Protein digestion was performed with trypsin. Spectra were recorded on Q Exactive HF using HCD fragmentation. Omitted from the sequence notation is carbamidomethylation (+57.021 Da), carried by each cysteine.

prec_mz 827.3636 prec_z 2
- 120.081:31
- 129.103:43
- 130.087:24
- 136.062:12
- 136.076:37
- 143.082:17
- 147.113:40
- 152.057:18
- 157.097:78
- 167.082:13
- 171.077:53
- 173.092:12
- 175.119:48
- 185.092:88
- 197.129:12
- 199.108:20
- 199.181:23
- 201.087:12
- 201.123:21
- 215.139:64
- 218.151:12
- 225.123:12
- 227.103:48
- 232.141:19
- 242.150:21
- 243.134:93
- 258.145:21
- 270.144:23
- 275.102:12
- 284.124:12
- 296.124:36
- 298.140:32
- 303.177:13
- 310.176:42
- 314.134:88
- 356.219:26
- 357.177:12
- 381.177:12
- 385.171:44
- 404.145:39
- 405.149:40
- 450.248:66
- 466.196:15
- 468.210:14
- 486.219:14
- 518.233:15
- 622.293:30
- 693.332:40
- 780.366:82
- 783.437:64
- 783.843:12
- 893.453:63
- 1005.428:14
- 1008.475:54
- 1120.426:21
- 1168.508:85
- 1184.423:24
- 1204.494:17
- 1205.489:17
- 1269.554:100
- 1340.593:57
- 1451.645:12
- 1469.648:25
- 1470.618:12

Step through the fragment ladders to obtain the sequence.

In neutral form, the 2+ precursor at m/z 827.3636 has a mass of 1652.713 Da.

y ions in order from the C-terminus, measured from water plus a proton (19.018):
y1 175.119: +156.101 = R
y2 232.141: +57.022 = G
y3 303.177: +71.036 = A
y4 450.248: +147.071 = F
y6 622.293: +172.045 = a gap that could be D + G
y7 693.332: +71.039 = A
y8 780.366: +87.034 = S
y9 893.453: +113.087 = L/I
y10 1008.475: +115.022 = D
y11 1168.508: +160.033 = C(+57.02)
y12 1269.554: +101.046 = T
y13 1340.593: +71.039 = A
y14 1469.648: +129.055 = E
Gap from the last y ion to MH+: 184.07 = a gap that could be P + S

b fragments, read from the N-terminus, starting with one proton (1.007):
b2 185.092: +184.085 = a gap that could be P + S
b3 314.134: +129.042 = E
b4 385.171: +71.037 = A
b5 486.219: +101.048 = T
b(n) 1204.494: +718.275 = an open gap

These singly charged ions give only part of the sequence: [184.085]EATCDLSA[172.045]FAGR. L = Leu or Ile.

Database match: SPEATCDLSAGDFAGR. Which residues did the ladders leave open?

184.085: SP, 184.085 by calculation
172.045: GD, 172.048 by calculation
Its calculated mass is 1652.710 Da, and the precursor gives 1652.713.

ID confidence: near certain
Peak identities: 120.081 -> F immonium | 157.097 -> a2 | 167.082 -> b2-H2O | 173.092 -> internal AT | 175.119 -> y1 | 185.092 -> b2 | 199.108 -> internal PE-CO | 201.087 -> internal EA | 201.123 -> internal LS | 227.103 -> internal PE | 232.141 -> y2 | 296.124 -> b3-H2O | 298.140 -> internal PEA | 303.177 -> y3 | 314.134 -> b3 | 357.177 -> a4 | 385.171 -> b4 | 450.248 -> y4 | 468.210 -> b5-H2O | 486.219 -> b5 | 622.293 -> y6 | 693.332 -> y7 | 780.366 -> y8 | 783.843 -> y15²⁺ | 893.453 -> y9 | 1008.475 -> y10 | 1168.508 -> y11 | 1204.494 -> b12 | 1205.489 -> b12 isotope | 1269.554 -> y12 | 1340.593 -> y13 | 1451.645 -> y14-H2O | 1469.648 -> y14